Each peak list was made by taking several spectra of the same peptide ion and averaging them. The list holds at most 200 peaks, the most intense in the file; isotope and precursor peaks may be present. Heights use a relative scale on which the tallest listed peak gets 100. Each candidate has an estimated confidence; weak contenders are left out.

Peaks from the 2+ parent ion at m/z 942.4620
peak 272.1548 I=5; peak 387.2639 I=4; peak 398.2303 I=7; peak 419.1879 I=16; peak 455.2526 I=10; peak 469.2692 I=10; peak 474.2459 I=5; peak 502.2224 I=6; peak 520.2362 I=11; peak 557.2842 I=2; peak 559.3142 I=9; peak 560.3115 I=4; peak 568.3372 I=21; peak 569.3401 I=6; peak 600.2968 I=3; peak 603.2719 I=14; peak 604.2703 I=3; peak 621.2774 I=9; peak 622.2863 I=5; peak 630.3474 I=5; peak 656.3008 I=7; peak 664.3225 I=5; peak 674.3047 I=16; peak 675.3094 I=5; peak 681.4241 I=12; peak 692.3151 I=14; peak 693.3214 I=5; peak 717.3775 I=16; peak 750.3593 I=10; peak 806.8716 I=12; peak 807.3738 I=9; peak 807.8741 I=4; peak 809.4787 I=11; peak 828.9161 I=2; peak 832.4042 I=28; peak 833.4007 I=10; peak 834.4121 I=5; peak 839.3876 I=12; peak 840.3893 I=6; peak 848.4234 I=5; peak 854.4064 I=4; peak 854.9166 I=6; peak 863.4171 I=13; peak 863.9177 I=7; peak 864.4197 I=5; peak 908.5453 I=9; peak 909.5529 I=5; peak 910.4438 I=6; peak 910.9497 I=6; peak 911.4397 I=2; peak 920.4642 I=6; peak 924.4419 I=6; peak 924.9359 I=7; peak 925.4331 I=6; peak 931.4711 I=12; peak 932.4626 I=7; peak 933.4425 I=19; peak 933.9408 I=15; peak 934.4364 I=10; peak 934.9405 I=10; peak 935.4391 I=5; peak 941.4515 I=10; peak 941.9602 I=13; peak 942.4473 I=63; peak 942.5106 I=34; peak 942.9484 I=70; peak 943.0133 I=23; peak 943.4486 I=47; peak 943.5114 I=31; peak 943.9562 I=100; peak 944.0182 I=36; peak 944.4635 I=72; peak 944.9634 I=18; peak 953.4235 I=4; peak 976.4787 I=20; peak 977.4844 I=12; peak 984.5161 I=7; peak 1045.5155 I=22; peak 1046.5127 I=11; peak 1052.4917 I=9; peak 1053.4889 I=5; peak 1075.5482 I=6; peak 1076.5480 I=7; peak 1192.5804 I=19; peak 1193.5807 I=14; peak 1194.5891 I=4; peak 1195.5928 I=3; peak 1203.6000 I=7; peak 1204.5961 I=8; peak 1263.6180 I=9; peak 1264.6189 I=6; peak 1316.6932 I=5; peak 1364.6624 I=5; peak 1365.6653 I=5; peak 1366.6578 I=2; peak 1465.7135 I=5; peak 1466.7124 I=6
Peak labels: 272.1548 = b3, 387.2639 = y3, 419.1879 = b4, 502.2224 = b5-H2O, 520.2362 = b5, 557.2842 = b6-CH4SO, 559.3142 = y5, 560.3115 = y5 M+1, 603.2719 = b6-H2O, 604.2703 = b6-H2O M+1, 621.2774 = b6, 622.2863 = b6 M+1, 630.3474 = y6, 664.3225 = a7, 674.3047 = b7-H2O, 675.3094 = b7-H2O M+1, 692.3151 = b7, 693.3214 = b7 M+1, 717.3775 = y7, 806.8716 = y15²⁺, 807.3738 = y15²⁺ M+1, 807.8741 = y15²⁺ M+2, 832.4042 = y8, 833.4007 = y8 M+1, 834.4121 = y8 M+2, 839.3876 = b8, 840.3893 = b8 M+1, 854.4064 = y16-H2O²⁺, 854.9166 = y16-NH3²⁺, 863.4171 = y16²⁺, 863.9177 = y16²⁺ M+1, 864.4197 = y16²⁺ M+2, 910.4438 = precursor-CH4SO²⁺, 910.9497 = precursor-CH4SO²⁺ M+1, 911.4397 = precursor-CH4SO²⁺ M+2, 925.4331 = a9, 931.4711 = y9, 932.4626 = y9 M+1, 933.4425 = precursor-H2O²⁺, 933.9408 = precursor-H2O²⁺ M+1, 934.4364 = precursor-H2O²⁺ M+2, 934.9405 = precursor-H2O²⁺ M+3, 942.4473 = precursor²⁺, 942.9484 = precursor²⁺ M+1, 943.4486 = precursor²⁺ M+2, 943.9562 = precursor²⁺ M+3, 953.4235 = b9, 1045.5155 = y10, 1046.5127 = y10 M+1, 1052.4917 = b10, 1053.4889 = b10 M+1, 1192.5804 = y11, 1193.5807 = y11 M+1, 1194.5891 = y11 M+2, 1195.5928 = y11 M+3, 1263.6180 = y12, 1264.6189 = y12 M+1, 1364.6624 = y13, 1365.6653 = y13 M+1, 1366.6578 = y13 M+2, 1465.7135 = y14, 1466.7124 = y14 M+1
Rank 1: SALM(ox)TTAFNVDSAGDVIR
Confidence: 99%
Share of listed intensity explained: 63% | Backbone bonds with an ion: 13 of 17

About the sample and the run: The sample was sourced from Zea mays. The spectra were recorded with CID fragmentation.